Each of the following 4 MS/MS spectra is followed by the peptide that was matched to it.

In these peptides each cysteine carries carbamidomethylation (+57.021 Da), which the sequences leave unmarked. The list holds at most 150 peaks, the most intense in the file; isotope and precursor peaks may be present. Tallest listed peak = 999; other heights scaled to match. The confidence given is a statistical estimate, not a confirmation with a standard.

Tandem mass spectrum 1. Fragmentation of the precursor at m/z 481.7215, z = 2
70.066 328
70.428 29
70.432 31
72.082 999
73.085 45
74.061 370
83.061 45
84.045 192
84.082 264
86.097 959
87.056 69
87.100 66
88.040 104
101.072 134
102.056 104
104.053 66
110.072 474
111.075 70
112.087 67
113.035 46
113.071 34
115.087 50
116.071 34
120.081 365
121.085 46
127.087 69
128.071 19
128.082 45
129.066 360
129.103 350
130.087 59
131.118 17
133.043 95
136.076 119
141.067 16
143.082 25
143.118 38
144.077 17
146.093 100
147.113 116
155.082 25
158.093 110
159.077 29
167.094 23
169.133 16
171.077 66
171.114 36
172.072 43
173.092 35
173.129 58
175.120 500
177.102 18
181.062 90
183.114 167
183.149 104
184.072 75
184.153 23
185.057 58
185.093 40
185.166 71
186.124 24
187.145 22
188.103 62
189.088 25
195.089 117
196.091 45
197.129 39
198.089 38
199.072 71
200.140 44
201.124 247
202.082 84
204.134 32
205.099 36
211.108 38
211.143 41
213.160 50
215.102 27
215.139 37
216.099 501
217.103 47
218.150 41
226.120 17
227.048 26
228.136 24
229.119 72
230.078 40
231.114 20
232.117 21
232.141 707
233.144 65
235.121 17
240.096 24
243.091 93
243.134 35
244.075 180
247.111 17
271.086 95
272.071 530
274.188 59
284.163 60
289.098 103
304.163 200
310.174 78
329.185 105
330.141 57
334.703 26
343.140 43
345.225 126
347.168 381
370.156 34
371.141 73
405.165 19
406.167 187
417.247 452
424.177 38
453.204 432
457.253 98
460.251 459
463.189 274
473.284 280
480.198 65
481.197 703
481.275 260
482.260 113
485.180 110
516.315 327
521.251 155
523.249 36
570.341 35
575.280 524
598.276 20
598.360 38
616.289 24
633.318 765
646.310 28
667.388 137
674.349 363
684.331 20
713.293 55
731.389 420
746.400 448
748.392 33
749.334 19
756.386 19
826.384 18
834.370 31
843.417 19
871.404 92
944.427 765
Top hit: QCVDLDGR
Chance of being right: 0.99
Formula: C37H63N13O15S; Error: -0.3 ppm; Matched intensity: 33%; Bond coverage: 6 of 7; Neutral mass: 961.428 Da
Fragment matches: Imm-V at 72.08 | Imm-L/I at 86.10 | y2 at 232.14 | b2-NH3 at 272.07 | y5 at 575.28 | y1 at 175.12 | y4 at 460.25 | y3 at 347.17 | y6 at 674.35 | Imm-Q-NH3 at 84.05 | a1 at 101.07 | y1-NH3 at 158.09 | b4-H2O at 485.18 | Imm-D at 88.04 | b2 at 289.10 | b2-H2O at 271.09 | Imm-C(cam) at 133.04 | b3-NH3 at 371.14 | Imm-R-NH3 at 112.09 | Imm-L/I+i at 87.10 | y2+i at 233.14 | y3-NH3 at 330.14 | b6-H2O at 713.29 | Imm-V+i at 73.09 | b3-H2O at 370.16

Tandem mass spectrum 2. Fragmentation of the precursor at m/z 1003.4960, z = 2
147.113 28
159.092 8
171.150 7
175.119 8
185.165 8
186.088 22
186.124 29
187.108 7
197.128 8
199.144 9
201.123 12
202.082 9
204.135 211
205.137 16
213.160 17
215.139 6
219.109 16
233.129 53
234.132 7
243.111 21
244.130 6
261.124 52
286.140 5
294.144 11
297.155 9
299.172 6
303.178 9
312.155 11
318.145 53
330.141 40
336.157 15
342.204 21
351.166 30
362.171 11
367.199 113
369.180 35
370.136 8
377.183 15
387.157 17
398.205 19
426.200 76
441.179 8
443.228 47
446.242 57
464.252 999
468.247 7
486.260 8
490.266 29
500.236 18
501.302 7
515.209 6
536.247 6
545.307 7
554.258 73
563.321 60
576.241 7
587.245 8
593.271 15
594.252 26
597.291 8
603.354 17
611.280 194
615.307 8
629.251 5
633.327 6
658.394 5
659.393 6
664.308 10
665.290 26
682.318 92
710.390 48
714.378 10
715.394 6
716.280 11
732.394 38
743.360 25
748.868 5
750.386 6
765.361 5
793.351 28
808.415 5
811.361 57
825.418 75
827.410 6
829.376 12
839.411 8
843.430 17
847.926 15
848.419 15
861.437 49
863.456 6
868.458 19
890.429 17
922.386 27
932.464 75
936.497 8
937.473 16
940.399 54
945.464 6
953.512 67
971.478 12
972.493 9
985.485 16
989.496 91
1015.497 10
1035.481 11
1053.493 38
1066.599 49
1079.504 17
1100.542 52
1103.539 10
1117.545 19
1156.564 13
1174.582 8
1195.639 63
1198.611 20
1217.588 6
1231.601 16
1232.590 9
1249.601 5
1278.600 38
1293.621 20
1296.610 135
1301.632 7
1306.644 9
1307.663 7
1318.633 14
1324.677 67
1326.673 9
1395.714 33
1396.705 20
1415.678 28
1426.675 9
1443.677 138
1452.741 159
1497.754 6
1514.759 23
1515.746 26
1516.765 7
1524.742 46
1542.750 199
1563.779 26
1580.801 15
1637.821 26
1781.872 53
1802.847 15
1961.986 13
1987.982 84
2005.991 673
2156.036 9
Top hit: (pyro)-QLSGGQGAEELKDFVPYGK
Chance of being right: 0.99
Formula: C90H136N22O30; Error: -0.9 ppm; Matched intensity: 79%; Bond coverage: 17 of 18; Neutral mass: 2004.977 Da
Fragment matches: y4 at 464.25 | precursor at 2005.99 | y2 at 204.14 | b15 at 1542.75 | b7 at 611.28 | y13 at 1452.74 | b14 at 1443.68 | b13 at 1296.61 | y3 at 367.20 | b8 at 682.32 | b5 at 426.20 | y7 at 825.42 | b6 at 554.26 | y11 at 1324.68 | y8 at 953.51 | y10 at 1195.64 | y5 at 563.32 | b9 at 811.36 | y4-H2O at 446.24 | b10 at 940.40 | internal-PY-CO at 233.13 | internal-PYG at 318.15 | y17 at 1781.87 | internal-PY at 261.12 | y9 at 1066.60 | y6 at 710.39 | b15-H2O at 1524.74 | internal-SGGQ at 330.14 | b11 at 1053.49 | b13-H2O at 1278.60 | b4 at 369.18 | y12 at 1395.71 | b4-H2O at 351.17 | internal-KDFV at 490.27 | y2-H2O at 186.12 | b9-H2O at 793.35 | a14 at 1415.68 | y1 at 147.11 | b10-H2O at 922.39 | b8-NH3 at 665.29 | y15 at 1637.82 | b7-NH3 at 594.25 | y14-NH3 at 1563.78 | a15 at 1514.76 | internal-GQ at 186.09 | internal-GGQ at 243.11 | y12+i at 1396.71 | a5 at 398.21 | y2+i at 205.14 | y16²⁺ at 847.93 | b7-H2O at 593.27 | y14 at 1580.80 | internal-LS at 201.12 | b3 at 312.16 | internal-DFV at 362.17 | b3-H2O at 294.14 | b11-H2O at 1035.48 | b8-H2O at 664.31 | internal-SGG at 202.08 | y16-NH3²⁺ at 839.41 | a2 at 197.13 | internal-ELKD at 486.26 | internal-PY-CO+i at 234.13 | y11-NH3 at 1307.66 | y2-NH3 at 187.11 | b6-H2O at 536.25 | internal-KD at 244.13

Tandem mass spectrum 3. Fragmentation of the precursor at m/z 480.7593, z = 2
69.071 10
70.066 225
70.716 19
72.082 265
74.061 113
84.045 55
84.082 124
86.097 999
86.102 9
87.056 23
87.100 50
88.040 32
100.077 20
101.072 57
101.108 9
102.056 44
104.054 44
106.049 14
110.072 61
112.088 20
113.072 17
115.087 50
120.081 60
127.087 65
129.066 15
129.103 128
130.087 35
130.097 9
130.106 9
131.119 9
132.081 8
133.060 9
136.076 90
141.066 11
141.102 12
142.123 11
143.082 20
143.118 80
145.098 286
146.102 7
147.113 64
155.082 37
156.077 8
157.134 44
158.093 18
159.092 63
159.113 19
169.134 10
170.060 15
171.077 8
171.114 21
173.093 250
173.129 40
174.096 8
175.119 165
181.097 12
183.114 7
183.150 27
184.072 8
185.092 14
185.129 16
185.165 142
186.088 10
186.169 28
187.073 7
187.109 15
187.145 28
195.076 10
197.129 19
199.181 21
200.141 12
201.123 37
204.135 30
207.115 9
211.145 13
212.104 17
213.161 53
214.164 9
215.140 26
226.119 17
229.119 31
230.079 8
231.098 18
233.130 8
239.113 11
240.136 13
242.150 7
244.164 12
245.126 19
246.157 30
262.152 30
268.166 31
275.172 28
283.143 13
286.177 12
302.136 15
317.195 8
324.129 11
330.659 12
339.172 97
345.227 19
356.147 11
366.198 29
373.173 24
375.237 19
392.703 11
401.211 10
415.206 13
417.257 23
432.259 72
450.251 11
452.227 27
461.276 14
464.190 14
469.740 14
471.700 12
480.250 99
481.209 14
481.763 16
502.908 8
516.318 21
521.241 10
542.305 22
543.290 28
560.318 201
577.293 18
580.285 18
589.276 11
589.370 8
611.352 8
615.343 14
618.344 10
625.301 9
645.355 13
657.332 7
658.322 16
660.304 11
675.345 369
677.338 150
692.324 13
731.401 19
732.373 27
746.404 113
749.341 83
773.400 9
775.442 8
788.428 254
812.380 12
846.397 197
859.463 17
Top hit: TAIDQGLSR
Chance of being right: 0.99
Formula: C39H69N13O15; Error: +0.5 ppm; Matched intensity: 49%; Bond coverage: 8 of 8; Neutral mass: 959.504 Da
Fragment matches: Imm-L/I at 86.10 | y6 at 675.35 | a2 at 145.10 | y7 at 788.43 | b2 at 173.09 | y5 at 560.32 | y1 at 175.12 | a1 at 74.06 | internal-GL-CO at 143.12 | y4 at 432.26 | Imm-Q at 101.07 | Imm-Q-NH3 at 84.05 | Imm-L/I+i at 87.10 | internal-AI-CO at 157.13 | internal-LS-CO at 173.13 | internal-LS at 201.12 | b2-H2O at 155.08 | Imm-D at 88.04 | b3-H2O at 268.17 | internal-ID at 229.12 | y2 at 262.15 | y5-NH3 at 543.29 | y5-H2O at 542.31 | internal-GL at 171.11 | Imm-R-NH3 at 112.09 | y2-NH3 at 245.13 | y3 at 375.24 | y1-NH3 at 158.09 | y8 at 859.46 | internal-AI at 185.13 | y6-NH3 at 658.32 | b3 at 286.18 | internal-QG at 186.09 | b2+i at 174.10 | a2+i at 146.10 | y6-H2O at 657.33 | internal-LS-H2O at 183.11

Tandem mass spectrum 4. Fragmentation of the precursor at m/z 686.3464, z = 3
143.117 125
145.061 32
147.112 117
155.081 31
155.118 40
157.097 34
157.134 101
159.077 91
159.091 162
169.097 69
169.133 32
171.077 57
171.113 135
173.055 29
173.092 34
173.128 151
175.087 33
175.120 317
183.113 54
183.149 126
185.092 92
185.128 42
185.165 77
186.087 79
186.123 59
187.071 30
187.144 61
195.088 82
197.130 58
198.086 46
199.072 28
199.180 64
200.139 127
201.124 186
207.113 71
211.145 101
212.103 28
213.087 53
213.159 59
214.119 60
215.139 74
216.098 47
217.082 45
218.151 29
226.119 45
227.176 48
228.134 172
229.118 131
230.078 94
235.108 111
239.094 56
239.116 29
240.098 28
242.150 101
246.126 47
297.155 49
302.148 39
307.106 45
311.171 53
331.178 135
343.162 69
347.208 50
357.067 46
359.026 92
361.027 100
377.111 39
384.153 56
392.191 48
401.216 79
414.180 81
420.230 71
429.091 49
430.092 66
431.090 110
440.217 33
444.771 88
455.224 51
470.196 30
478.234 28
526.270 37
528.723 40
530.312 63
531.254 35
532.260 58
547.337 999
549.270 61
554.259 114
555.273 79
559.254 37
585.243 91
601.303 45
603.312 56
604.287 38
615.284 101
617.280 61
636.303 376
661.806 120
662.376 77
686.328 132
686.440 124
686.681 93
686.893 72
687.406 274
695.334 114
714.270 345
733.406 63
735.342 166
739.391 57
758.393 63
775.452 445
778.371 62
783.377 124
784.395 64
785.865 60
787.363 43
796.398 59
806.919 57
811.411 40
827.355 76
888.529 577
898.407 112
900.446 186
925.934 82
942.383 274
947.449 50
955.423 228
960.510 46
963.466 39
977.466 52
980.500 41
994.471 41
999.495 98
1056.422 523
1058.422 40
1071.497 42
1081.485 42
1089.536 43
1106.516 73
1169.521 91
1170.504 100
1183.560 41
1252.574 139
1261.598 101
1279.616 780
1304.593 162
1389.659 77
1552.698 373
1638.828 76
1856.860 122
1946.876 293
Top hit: HGSSDTELDNIILDPFKR
Chance of being right: 0.99
Formula: C89H141N25O31; Error: -2.5 ppm; Matched intensity: 26%; Bond coverage: 9 of 17; Neutral mass: 2056.017 Da
Fragment matches: y4 at 547.34 | y7 at 888.53 | b10 at 1056.42 | y6 at 775.45 | b7 at 714.27 | y1 at 175.12 | b9 at 942.38 | b11 at 1169.52 | y7²⁺ at 444.77 | b2 at 195.09 | b8²⁺ at 414.18 | b8 at 827.36 | internal-LDN at 343.16 | y4-NH3 at 530.31 | b10²⁺ at 528.72

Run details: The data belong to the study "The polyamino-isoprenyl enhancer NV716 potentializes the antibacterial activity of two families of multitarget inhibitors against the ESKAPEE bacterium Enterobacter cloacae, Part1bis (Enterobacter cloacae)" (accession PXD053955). The biological source of the sample is Enterobacter cloacae. Enzymatic digestion was performed using trypsin. Acquisition was done on Q Exactive Plus. Charge deconvolution was applied to those fragments whose charge was readable.